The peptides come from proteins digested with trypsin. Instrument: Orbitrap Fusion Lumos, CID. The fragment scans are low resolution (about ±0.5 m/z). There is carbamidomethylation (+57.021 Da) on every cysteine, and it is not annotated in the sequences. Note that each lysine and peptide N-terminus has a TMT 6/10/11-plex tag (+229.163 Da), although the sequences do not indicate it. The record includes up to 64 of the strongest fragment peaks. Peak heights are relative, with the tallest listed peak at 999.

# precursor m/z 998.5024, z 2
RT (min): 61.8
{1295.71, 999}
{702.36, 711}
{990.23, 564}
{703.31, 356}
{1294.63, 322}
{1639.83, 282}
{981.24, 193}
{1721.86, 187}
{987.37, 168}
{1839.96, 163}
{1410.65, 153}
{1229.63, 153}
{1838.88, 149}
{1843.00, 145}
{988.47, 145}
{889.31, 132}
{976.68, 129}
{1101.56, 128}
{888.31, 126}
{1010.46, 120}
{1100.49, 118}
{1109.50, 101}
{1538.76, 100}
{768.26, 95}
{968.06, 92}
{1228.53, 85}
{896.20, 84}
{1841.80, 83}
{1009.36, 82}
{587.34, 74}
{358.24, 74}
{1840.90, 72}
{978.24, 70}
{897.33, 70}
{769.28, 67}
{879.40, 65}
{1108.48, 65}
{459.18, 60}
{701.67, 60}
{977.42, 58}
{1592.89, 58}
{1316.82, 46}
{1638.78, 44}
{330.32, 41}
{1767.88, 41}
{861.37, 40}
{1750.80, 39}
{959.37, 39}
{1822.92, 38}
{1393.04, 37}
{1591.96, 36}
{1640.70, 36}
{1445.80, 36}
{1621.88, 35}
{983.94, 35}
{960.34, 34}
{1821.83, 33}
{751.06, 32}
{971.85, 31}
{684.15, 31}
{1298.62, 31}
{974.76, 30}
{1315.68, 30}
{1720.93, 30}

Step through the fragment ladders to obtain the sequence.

Precursor record: m/z 998.5024 | charge 2+ | neutral mass 1994.990 Da.

The y series goes from the C-terminus, and its starting value is water plus a proton (19.018):
y? 768.26: +749.24 = a gap that this step does not resolve
y? 896.20: +127.94 = Q
y? 1009.36: +113.16 = L/I
y? 1108.48: +99.12 = V
y? 1294.63: +186.15 = W
y? 1638.78: +344.15 = a gap that this step does not resolve
What remains between the final y ion and the whole peptide (MH+)? 357.22 = Q with the terminal +229.16

Starting from a proton (1.007), the b series reads from the N-terminus:
b1 358.24: +357.23 = Q with the terminal +229.16
b2 459.18: +100.94 = T
b3 587.34: +128.16 = Q
b4 702.36: +115.02 = D
b5 888.31: +185.95 = W
b6 987.37: +99.06 = V
b7 1100.49: +113.12 = L/I
b8 1228.53: +128.04 = Q
b9 1315.68: +87.15 = S
b11 1591.96: +276.28 = a gap (could be E + F, or E + M(+15.99), or L/I + Y, in either order)
b12 1720.93: +128.97 = E
b13 1821.83: +100.90 = T
Last b ion to whole peptide (MH+, less water): 156.16 = R

The steps fix QTQDWVLQS[gap 276.28]ETR, where a mass stands for residues that they leave open. Any L could be I.

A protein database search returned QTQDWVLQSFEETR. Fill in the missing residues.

Gap 276.28 -> FE (276.111)
Whole peptide: calculated 1994.990 Da, measured 1994.990.

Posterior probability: 99%
Fragment assignments: 702.36 = b4, 990.23 = p-NH3^2, 703.31 = b4+i, 1294.63 = y10, 987.37 = b6, 888.31 = b5, 1100.49 = b7, 768.26 = y6, 1228.53 = b8, 896.20 = y7, 1009.36 = y8, 587.34 = b3, 358.24 = b1, 879.40 = y7-NH3, 1108.48 = y9, 459.18 = b2, 1638.78 = y13, 330.32 = a1, 959.37 = a6, 1822.92 = b13+i, 1591.96 = b11, 1445.80 = b10-NH3, 1821.83 = b13, 684.15 = b4-H2O, 1298.62 = b9-NH3, 1315.68 = b9, 1720.93 = b12